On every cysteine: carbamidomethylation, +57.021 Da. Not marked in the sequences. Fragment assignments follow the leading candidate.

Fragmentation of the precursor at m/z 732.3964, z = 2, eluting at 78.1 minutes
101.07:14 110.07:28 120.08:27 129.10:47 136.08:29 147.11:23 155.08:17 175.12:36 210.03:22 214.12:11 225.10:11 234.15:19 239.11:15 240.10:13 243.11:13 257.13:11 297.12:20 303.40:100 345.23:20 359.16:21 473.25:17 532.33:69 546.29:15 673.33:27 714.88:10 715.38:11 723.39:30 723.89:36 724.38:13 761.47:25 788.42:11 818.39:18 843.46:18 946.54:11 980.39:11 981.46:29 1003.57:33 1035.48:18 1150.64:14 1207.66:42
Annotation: 175.12 [y1], 532.33 [y4], 761.47 [y6], 946.54 [y8], 1003.57 [y9], 1150.64 [y10], 1207.66 [y11], 257.13 [b2], 239.11 [b2-H2O], 240.10 [b2-NH3], 297.12 [b3-NH3], 101.07 [a1], 723.39 [prec-H2O^2+], 723.89 [prec-NH3^2+], 243.11 [internal GGQ], 120.08 [imm. F]
Peptide: QQGFGGQTKPIFR (almost certain, 99%)
Calculated mass: 1462.7681 Da; Precursor mass error: +6.9 ppm; Bonds covered: 7 of 12; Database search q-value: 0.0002; Observed mass: 1462.778 Da

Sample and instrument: Sampled organism(s): Drosophila melanogaster. Digestion was done with trypsin. Fragmentation by HCD.